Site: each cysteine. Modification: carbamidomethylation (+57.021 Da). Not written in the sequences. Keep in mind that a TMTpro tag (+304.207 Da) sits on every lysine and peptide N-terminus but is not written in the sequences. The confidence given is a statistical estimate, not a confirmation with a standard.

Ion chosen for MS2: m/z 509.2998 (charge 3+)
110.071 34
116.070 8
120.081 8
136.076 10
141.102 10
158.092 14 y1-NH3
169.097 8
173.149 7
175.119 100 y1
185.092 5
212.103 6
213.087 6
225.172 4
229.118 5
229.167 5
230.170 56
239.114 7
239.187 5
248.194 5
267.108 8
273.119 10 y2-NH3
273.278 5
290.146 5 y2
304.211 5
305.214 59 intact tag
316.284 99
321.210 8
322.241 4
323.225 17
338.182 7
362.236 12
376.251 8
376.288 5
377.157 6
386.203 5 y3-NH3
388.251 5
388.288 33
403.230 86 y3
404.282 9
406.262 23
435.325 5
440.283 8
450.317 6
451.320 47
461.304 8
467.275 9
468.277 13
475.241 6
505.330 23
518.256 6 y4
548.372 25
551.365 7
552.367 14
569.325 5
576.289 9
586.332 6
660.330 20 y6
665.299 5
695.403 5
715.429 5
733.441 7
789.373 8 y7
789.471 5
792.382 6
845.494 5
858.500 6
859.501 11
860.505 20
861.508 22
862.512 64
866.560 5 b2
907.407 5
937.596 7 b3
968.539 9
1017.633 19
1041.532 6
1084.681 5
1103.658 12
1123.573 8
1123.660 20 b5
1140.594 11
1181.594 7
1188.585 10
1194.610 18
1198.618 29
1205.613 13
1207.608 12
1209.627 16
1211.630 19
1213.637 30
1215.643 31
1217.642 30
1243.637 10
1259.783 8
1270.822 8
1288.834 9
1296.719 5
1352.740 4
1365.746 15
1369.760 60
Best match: KEAADLDR
Estimated probability: 0.99
Competing matches: none found
Intensity explained: 22%
Bond coverage: 7 of 7
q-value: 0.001
Protein: Laminin subunit gamma-1 (Lamc1, P02468)
Protein's organism: Mus musculus
Precursor neutral mass: 1524.878 Da

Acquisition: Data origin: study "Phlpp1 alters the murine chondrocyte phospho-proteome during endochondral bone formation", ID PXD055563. Sampled organism(s): Mus musculus. The sample: material: chondrocytes; extract: total protein (unenriched); fraction: 12. Proteins were subjected to digestion with trypsin. The instrument in this experiment was Orbitrap Fusion Lumos.